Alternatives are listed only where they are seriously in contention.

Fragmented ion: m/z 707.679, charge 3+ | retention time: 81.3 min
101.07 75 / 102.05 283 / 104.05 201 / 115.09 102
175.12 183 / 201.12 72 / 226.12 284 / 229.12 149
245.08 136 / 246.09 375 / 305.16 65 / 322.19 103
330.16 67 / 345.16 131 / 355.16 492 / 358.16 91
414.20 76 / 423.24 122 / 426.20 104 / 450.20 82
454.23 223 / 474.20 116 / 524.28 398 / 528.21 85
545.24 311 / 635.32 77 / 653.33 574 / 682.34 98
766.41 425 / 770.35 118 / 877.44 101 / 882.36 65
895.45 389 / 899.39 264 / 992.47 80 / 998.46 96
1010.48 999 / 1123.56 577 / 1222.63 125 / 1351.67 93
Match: MNVEAPQEVIDELETTFR [firm, 99%]
Modifications: none
Calculated monoisotopic mass: 2120.0096 Da
Bonds covered: 15 of 17
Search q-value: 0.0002
Observed mass: 2120.015 Da
Peptide ends: one end was not made by the enzyme
Assigned peaks:
m/z 175.12: y1
m/z 322.19: y2
m/z 423.24: y3
m/z 524.28: y4
m/z 653.33: y5
m/z 766.41: y6
m/z 895.45: y7
m/z 1010.48: y8
m/z 1123.56: y9
m/z 1222.63: y10
m/z 1351.67: y11
m/z 246.09: b2
m/z 345.16: b3
m/z 474.20: b4
m/z 545.24: b5
m/z 770.35: b7
m/z 899.39: b8
m/z 998.46: b9
m/z 305.16: y2-NH3
m/z 635.32: y5-H2O
m/z 877.44: y7-H2O
m/z 992.47: y8-H2O
m/z 528.21: b5-NH3
m/z 882.36: b8-NH3
m/z 201.12: VE-CO internal
m/z 226.12: PQ internal
m/z 229.12: VE internal
m/z 245.08: DE internal
m/z 355.16: PQE internal
m/z 358.16: IDE internal
m/z 414.20: NVEA internal
m/z 426.20: EAPQ internal
m/z 454.23: PQEV internal
m/z 682.34: PQEVID internal
m/z 101.07: immonium Q
m/z 102.05: immonium E
m/z 104.05: immonium M

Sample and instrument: The protease here was trypsin. Fragmentation = HCD.